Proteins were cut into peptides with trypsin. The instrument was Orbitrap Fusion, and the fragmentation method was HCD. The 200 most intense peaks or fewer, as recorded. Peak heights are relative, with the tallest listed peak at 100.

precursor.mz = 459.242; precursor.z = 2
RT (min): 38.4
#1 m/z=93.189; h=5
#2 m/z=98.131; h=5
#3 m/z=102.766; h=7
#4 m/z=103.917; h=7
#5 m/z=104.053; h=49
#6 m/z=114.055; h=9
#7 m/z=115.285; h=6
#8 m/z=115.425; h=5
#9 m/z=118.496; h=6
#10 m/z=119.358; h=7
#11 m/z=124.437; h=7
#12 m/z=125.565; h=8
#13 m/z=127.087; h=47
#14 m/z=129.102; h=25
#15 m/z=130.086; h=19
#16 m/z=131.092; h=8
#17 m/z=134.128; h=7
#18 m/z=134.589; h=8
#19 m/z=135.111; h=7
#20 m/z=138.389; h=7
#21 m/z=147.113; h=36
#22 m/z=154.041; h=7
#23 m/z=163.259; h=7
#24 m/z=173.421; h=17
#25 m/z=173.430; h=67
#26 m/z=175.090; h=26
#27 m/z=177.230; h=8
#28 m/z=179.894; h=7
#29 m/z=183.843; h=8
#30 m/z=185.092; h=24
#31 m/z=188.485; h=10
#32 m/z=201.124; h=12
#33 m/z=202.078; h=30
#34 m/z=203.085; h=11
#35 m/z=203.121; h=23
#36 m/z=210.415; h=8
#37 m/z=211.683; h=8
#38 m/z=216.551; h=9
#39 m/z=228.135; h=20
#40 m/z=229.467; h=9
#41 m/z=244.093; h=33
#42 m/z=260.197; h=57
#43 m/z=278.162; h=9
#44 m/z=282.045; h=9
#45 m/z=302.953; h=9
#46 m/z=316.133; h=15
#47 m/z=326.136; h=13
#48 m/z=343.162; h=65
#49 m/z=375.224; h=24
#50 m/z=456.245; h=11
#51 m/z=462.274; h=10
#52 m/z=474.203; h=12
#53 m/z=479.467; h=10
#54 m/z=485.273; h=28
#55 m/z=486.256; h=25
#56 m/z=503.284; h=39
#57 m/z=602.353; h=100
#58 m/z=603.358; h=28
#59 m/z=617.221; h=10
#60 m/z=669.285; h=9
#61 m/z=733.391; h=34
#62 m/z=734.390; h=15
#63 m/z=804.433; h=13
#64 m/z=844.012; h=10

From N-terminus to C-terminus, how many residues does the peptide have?
It contains 8 residues.

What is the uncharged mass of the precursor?
Neutral mass: 916.469 Da; formula: (m/z − 1.00728) × 2.

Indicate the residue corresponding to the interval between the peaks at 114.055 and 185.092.
A residue mass of 71.037, that of alanine (A), matches the observed gap of 71.037.

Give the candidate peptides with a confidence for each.
(ac)-AAMVQDIK (confidence 0.99)

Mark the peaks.
y5: 602.353
int(VQD): 343.162
y2: 260.197
imm M: 104.053
y4: 503.284
y1: 147.113
y6: 733.391
int(QD): 244.093
y5 iso1: 603.358
y4-H2O: 485.273
int(AM-CO): 175.090
y1-H2O: 129.102
y4-NH3: 486.256
b2: 185.092
y3: 375.224
int(VQ): 228.135
y1-NH3: 130.086
y6 iso1: 734.390
b3: 316.133
y7: 804.433
int(MVQD): 474.203
int(VQDI): 456.245
int(AM): 203.085
b1: 114.055

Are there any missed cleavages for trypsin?
None present.

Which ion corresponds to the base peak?
That's y5 at m/z 602.353, in other words the last 5 residues (VQDIK), charge 1+.

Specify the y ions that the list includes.
y1, y2, y3, y4, y5, y6 and y7.

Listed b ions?
b1, b2 and b3.